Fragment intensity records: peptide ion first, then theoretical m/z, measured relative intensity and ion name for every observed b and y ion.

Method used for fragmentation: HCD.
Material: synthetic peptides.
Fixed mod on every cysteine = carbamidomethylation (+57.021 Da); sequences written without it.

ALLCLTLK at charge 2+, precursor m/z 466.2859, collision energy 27
(147.113,0.04) [y(1)];
(185.128,0.31) [b(2)];
(260.197,0.03) [y(2)];
(298.213,0.03) [b(3)];
(361.245,0.06) [y(3)];
(374.225,0.17) [y(6)(2+)];
(430.767,0.05) [y(7)(2+)];
(474.329,0.09) [y(4)];
(634.359,0.42) [y(5)];
(747.443,1.00) [y(6)];
(860.527,0.05) [y(7)]

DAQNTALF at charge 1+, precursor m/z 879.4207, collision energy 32
(187.071,0.49) [b(2)];
(279.170,0.37) [y(2)];
(315.130,0.88) [b(3)];
(429.173,0.54) [b(4)];
(530.221,1.00) [b(5)];
(601.258,0.71) [b(6)]

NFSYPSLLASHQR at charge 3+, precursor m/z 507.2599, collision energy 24
(175.119,0.02) [y(1)];
(262.119,0.24) [b(2)];
(299.656,0.02) [y(5)(2+)];
(303.178,0.02) [y(2)];
(349.151,0.03) [b(3)];
(356.198,0.02) [y(6)(2+)];
(440.236,0.02) [y(3)];
(456.257,0.03) [y(8)(2+)];
(504.783,0.82) [y(9)(2+)];
(527.268,0.06) [y(4)];
(586.315,0.27) [y(10)(2+)];
(598.306,0.08) [y(5)];
(629.831,1.00) [y(11)(2+)];
(703.365,0.06) [y(12)(2+)];
(711.390,0.06) [y(6)];
(911.506,0.02) [y(8)];
(1008.559,0.05) [y(9)]